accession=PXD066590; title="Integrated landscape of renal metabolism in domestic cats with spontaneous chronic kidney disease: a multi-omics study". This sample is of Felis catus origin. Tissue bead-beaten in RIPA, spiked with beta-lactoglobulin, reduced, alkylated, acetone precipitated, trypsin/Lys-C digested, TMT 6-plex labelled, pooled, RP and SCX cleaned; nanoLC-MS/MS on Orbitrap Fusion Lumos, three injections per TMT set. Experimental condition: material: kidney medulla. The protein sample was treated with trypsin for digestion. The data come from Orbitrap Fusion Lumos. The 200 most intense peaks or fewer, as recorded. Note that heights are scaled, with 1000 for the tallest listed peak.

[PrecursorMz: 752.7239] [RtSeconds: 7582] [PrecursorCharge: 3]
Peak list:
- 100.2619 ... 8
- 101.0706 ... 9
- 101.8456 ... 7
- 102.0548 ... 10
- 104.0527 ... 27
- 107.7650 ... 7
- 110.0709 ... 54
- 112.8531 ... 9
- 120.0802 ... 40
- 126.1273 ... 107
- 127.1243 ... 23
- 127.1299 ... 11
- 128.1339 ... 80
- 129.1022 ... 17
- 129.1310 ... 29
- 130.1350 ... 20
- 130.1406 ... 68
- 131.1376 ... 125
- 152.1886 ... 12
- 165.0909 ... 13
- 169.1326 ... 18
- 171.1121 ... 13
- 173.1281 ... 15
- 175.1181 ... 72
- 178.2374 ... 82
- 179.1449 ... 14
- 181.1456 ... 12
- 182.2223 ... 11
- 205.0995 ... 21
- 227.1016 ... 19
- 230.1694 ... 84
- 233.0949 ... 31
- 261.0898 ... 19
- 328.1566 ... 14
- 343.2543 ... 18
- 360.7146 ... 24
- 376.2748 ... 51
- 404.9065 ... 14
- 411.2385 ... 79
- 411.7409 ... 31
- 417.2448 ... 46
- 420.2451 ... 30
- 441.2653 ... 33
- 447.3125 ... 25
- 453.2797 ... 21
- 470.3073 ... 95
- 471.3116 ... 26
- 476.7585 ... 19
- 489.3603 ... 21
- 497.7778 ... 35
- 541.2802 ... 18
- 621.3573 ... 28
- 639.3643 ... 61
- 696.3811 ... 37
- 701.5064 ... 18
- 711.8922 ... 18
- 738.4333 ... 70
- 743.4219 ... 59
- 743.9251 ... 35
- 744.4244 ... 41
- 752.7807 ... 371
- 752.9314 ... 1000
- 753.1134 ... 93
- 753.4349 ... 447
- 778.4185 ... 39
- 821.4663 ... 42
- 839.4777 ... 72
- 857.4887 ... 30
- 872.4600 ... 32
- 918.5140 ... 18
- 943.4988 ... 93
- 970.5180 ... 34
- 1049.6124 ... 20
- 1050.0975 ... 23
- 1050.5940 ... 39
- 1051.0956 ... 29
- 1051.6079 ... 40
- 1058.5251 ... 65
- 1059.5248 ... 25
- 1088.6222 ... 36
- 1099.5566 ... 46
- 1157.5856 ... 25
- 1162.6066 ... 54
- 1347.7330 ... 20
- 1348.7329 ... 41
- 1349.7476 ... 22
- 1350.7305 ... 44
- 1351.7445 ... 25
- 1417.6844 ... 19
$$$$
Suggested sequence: (tmt)-GPGPTVTMEVDAEC(cam)LPVVR [secure, 99%]
Molecular formula: C94[13C]4H163N24[15N]O31S2; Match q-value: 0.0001; Organism: Felis catus; Neutral mass: 2255.150 Da
Fragment matches: y1 at 175.1181, y4 at 470.3073, y6 at 743.4219, y7 at 872.4600, y8 at 943.4988, y9 at 1058.5251, y10 at 1157.5856, y12 at 1417.6844, b3 at 441.2653, b5 at 639.3643, b6 at 738.4333, b7 at 839.4777, b8 at 970.5180, b9 at 1099.5566, y4-NH3 at 453.2797, b5-H2O at 621.3573, b7-H2O at 821.4663, int(TM-CO) at 205.0995, int(TM) at 233.0949, int(ME) at 261.0898, imm(E) at 102.0548, imm(M) at 104.0527, intact tag at 230.1694, tag reporter at 126.1273, tag reporter at 127.1243, tag reporter at 127.1299, tag reporter at 128.1339, tag reporter at 129.1310, tag reporter at 130.1350, tag reporter at 130.1406, tag reporter at 131.1376, y4 iso1 at 471.3116, y6 iso1 at 744.4244, y9 iso1 at 1059.5248